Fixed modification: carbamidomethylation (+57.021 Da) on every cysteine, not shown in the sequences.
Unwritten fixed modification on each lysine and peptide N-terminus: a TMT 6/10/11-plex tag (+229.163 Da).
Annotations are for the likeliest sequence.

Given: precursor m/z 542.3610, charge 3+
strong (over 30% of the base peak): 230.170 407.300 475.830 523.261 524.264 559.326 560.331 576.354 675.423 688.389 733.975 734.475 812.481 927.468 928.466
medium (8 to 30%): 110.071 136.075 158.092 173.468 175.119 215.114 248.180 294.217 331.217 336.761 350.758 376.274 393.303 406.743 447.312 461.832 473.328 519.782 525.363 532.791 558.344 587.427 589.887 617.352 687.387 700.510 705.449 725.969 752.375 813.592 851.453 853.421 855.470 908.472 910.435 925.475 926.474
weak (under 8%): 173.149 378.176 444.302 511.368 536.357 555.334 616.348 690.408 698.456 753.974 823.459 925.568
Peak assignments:
imm(H) 110.071
cleaved tag 230.170
b1(2+) 294.217
b2(2+) 350.758
y1 376.274
y5(2+) 406.743
b3(2+) 407.300
y2 447.312
b4(2+) 475.830
b5(2+) 525.363
p-18(3+) 536.357
y3-18 558.344
y3-17 559.326
y3 576.354
b1 587.427
b6(2+) 589.887
y4 675.423
b2 700.510
y5 812.481
b3 813.592
y6 925.568
First choice: KIIHVEAK (confident)
Monoisotopic mass: 1624.0644 Da; Precursor mass error: -2.0 ppm; Bond coverage: 7 of 7; From protein: MAP kinase kinase-like protein (CTHT_0051090, G0SDA6); Residues: 89-96; Stretches of unproven order: none

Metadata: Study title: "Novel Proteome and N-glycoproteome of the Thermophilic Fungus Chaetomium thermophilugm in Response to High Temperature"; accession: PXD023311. Source species: Thermochaetoides thermophila. Sample conditions: strain: CGMCC 3.17990; material: mycelium; medium: CCM medium; time: 3 days growth; temperature: 30, 50 and 55 °C mixed in one TMT set; fraction: 1. Digested with trypsin. The spectra come from Q Exactive Plus, and fragmentation was by HCD.